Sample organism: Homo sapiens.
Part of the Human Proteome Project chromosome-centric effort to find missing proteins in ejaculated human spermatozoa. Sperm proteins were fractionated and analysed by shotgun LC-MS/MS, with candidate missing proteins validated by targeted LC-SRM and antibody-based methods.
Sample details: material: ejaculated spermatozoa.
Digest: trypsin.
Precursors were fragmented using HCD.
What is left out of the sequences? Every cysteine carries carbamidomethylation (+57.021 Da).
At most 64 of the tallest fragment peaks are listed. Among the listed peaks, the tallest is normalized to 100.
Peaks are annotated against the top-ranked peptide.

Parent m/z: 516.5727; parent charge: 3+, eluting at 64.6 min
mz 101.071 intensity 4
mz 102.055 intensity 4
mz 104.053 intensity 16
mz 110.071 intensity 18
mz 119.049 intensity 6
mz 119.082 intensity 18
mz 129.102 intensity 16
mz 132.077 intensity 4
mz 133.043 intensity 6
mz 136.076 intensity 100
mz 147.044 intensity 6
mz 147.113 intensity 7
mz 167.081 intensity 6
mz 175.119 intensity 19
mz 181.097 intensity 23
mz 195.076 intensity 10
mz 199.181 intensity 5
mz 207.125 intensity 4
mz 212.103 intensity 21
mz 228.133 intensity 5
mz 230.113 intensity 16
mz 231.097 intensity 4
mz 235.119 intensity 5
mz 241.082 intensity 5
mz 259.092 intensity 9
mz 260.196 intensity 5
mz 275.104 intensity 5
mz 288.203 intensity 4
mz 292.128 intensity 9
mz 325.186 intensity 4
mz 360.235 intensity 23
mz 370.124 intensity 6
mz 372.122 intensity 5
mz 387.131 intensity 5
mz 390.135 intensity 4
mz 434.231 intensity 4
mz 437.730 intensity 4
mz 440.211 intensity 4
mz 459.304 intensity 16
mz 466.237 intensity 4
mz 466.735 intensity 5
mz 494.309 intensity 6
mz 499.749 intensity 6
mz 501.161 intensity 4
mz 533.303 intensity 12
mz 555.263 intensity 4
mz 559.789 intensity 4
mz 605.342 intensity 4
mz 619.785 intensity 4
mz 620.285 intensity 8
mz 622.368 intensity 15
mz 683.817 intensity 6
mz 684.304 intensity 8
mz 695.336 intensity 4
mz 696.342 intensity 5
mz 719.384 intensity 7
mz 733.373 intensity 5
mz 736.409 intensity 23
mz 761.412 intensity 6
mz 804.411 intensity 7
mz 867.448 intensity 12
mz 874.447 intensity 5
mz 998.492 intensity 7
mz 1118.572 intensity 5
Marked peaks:
175.119  y1
360.235  y3
459.304  y4
622.368  y5
736.409  y6
867.448  y7
434.231  y7^2+
998.492  y8
499.749  y8^2+
292.128  b2
605.342  y5-NH3
719.384  y6-NH3
555.263  y9-H2O^2+
619.785  y10-H2O^2+
683.817  y11-H2O^2+
684.304  y11-NH3^2+
275.104  b2-NH3
231.097  internal-EE-CO
241.082  internal-EE-H2O
259.092  internal-EE
372.122  internal-EEM-H2O
390.135  internal-EEM
101.071  imm. Q
102.055  imm. E
104.053  imm. M
136.076  imm. Y
Best match: YQEEMMNYVGKR (confident, 99%)
PTMs: none | Chemical formula: C66H102N18O21S2 | Theoretical neutral mass: 1546.6908 Da | Mass error: +3.5 ppm | Matched intensity: 53% | Bond coverage: 8 of 11 | Protein: High mobility group protein B4 (HMGB4, Q8WW32)